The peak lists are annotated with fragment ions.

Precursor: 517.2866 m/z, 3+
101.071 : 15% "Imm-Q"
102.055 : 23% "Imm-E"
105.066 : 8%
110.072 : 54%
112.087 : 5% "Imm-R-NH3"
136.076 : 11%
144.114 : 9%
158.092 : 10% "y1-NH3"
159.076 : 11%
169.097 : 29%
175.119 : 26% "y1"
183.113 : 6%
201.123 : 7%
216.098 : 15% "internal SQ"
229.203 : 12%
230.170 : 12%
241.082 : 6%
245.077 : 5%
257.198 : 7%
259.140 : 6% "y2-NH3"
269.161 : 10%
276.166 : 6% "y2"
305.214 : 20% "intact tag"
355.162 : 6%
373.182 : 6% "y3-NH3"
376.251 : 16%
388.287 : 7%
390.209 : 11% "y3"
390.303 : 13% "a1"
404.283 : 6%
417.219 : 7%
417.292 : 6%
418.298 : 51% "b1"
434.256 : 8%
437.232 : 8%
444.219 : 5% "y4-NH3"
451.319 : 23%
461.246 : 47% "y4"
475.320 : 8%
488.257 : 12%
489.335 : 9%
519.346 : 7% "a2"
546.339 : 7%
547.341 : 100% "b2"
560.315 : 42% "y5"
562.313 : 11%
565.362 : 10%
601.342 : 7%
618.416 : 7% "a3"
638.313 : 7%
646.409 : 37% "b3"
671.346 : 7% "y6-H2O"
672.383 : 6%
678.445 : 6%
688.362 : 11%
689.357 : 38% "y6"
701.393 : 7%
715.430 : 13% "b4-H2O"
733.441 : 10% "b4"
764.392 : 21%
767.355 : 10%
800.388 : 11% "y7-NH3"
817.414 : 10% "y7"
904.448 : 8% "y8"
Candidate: [+304.2071]-IEVSQEVANTR
Match probability: 0.99
Alternative assignments: -
Mods: a TMTpro tag on the N-terminus
Calculated monoisotopic mass: 1548.8432 Da
Error: -3.4 ppm
Share of listed intensity explained: 58%
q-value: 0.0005
Protein: Peptidyl-prolyl cis-trans isomerase FKBP17-2, chloroplastic (FKBP17-2, Q9LDY5)
Neutral mass: 1548.838 Da
Order not fixed by the main ion series: none

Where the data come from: Taxonomy: Arabidopsis thaliana. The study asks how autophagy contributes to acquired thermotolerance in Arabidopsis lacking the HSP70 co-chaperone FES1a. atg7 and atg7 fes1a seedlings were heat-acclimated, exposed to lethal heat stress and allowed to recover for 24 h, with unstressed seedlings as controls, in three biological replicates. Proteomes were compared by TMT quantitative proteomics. Experimental condition: material: seedlings; medium: MS solid medium. Proteins were cut into peptides with trypsin. Fragmentation by HCD; spectra measured on Q Exactive HF.